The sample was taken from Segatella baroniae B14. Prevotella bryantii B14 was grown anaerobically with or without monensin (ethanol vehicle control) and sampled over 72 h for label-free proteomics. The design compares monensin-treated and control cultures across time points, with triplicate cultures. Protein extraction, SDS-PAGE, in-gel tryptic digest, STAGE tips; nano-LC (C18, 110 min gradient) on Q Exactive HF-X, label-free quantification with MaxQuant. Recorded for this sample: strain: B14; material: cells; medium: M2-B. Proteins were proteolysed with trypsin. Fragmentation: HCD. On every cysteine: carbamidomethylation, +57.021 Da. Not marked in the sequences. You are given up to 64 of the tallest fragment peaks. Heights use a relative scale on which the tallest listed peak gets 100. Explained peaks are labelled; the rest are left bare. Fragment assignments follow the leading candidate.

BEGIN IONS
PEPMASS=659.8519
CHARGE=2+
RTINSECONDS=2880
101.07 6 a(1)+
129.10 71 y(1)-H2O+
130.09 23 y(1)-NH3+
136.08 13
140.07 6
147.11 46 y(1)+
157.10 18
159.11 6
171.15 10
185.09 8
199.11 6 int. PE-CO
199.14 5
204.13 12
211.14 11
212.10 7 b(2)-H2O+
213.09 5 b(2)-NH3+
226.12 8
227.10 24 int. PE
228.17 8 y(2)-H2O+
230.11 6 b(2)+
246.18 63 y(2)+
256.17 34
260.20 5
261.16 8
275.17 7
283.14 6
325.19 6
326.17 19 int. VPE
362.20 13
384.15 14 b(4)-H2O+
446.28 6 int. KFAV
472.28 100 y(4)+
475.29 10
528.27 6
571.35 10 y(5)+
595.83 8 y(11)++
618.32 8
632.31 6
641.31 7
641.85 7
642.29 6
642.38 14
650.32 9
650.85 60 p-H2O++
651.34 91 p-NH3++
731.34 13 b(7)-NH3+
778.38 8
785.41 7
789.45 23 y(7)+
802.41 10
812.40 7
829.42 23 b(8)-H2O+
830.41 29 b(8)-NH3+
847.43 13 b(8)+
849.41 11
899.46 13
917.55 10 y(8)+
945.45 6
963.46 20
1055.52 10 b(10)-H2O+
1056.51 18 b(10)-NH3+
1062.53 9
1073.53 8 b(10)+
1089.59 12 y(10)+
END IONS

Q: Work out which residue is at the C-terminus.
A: Lysine, written K.

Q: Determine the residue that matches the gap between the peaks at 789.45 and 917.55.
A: Between the peaks lies a gap of 128.10, matching lysine (K), for which the residue mass is 128.09.

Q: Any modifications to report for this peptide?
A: None to report.

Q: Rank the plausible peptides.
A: QTGDKFAVPEVK (near certain, 99%)

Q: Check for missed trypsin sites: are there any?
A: 1: after K5.

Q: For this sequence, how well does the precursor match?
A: The m/z should be 659.8537 in theory, so the error is -2.7 ppm.

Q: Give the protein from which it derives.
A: Dipeptidase (PBR_2039, D8DWK5), residues 520 to 531.

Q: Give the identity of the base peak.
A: What appears at m/z 472.28 is y(4)+, namely the last 4 residues (PEVK), charge 1+.